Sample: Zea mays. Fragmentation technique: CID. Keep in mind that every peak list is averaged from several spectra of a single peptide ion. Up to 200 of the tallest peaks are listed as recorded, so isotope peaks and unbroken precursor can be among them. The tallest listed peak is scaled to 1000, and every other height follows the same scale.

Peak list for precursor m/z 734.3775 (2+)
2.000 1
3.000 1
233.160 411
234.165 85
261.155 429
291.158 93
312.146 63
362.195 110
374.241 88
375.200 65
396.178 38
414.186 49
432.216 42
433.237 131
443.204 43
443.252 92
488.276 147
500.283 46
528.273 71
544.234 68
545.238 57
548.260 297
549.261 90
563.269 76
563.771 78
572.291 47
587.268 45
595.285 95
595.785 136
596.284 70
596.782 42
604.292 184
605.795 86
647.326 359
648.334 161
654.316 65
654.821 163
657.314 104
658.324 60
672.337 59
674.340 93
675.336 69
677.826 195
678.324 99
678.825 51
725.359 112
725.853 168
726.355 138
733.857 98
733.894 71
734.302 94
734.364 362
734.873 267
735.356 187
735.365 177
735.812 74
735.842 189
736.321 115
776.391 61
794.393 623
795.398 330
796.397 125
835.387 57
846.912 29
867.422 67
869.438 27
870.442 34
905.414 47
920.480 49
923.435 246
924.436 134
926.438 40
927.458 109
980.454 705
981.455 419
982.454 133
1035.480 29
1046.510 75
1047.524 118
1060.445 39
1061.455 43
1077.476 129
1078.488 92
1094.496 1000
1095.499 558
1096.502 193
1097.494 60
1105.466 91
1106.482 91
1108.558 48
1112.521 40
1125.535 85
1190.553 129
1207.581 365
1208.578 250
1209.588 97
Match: LFINGEFVDAASGK, probability 0.99
Modifications: none | Chemical formula: C67H102N16O21 | Monoisotopic mass: 1466.7405 Da | Matched intensity: 79% | Bonds covered: 11 of 13 | Stretches of unproven order: S12-K14
Peak annotations:
* 233.16 = a2
* 234.17 = a2+i
* 261.16 = b2
* 291.16 = y3
* 362.20 = y4
* 374.24 = b3
* 375.20 = internal FIN
* 414.19 = internal INGE
* 432.22 = internal FING
* 433.24 = y5
* 488.28 = b4
* 528.27 = b5-17
* 548.26 = y6
* 549.26 = y6+i
* 595.29 = y12-18^2
* 595.79 = y12-17^2
* 596.28 = y12-17^2+i
* 596.78 = y12-17^2+2i
* 604.29 = y12^2
* 647.33 = y7
* 648.33 = y7+i
* 657.31 = b6-17
* 658.32 = b6-17+i
* 674.34 = b6
* 675.34 = b6+i
* 677.83 = y13^2
* 678.32 = y13^2+i
* 678.83 = y13^2+2i
* 725.36 = parent-18^2
* 725.85 = parent-17^2
* 726.36 = parent-17^2+i
* 734.36 = parent^2
* 734.87 = parent^2+i
* 735.37 = parent^2+2i
* 776.39 = y8-18
* 794.39 = y8
* 795.40 = y8+i
* 796.40 = y8+2i
* 905.41 = y9-18
* 920.48 = b8
* 923.44 = y9
* 924.44 = y9+i
* 980.45 = y10
* 981.46 = y10+i
* 982.45 = y10+2i
* 1077.48 = y11-17
* 1078.49 = y11-17+i
* 1094.50 = y11
* 1095.50 = y11+i
* 1096.50 = y11+2i
* 1097.49 = y11+3i
* 1190.55 = y12-17
* 1207.58 = y12
* 1208.58 = y12+i
* 1209.59 = y12+2i